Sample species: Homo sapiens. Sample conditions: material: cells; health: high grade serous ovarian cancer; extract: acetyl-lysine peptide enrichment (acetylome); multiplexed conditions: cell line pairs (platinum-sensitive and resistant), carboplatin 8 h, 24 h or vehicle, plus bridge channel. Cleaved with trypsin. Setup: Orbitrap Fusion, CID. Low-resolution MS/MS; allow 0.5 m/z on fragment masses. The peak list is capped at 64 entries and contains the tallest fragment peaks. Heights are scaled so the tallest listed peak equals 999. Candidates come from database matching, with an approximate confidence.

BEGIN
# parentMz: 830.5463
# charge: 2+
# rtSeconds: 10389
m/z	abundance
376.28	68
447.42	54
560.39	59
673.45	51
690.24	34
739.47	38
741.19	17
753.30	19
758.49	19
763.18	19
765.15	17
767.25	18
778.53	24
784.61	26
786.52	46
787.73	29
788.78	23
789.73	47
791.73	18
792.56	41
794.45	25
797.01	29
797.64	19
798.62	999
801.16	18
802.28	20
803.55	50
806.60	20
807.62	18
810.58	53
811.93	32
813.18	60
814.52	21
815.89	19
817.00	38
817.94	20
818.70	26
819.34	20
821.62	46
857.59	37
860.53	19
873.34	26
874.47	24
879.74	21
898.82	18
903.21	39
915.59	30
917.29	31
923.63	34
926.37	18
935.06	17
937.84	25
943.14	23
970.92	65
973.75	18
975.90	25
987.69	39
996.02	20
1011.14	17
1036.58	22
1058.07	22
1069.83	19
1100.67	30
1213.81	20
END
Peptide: (tmt)-TM(ox)LVLALLLAK(tmt) (0.99)
Modified residues: a TMT 6/10/11-plex tag on the N-terminus, oxidation on M2 and a TMT 6/10/11-plex tag on K11
Theoretical neutral mass: 1659.0774 Da
Bond coverage: 6 of 10
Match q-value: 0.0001
Precursor neutral mass: 1659.078 Da
Residues the ladder does not order: T1-L5
What each peak is:
* 376.28 = y1
* 447.42 = y2
* 560.39 = y3
* 673.45 = y4
* 786.52 = y5
* 803.55 = b5
* 821.62 = precursor-H2O^2
* 857.59 = y6
* 874.47 = b6
* 987.69 = b7
* 1100.67 = b8
* 1213.81 = b9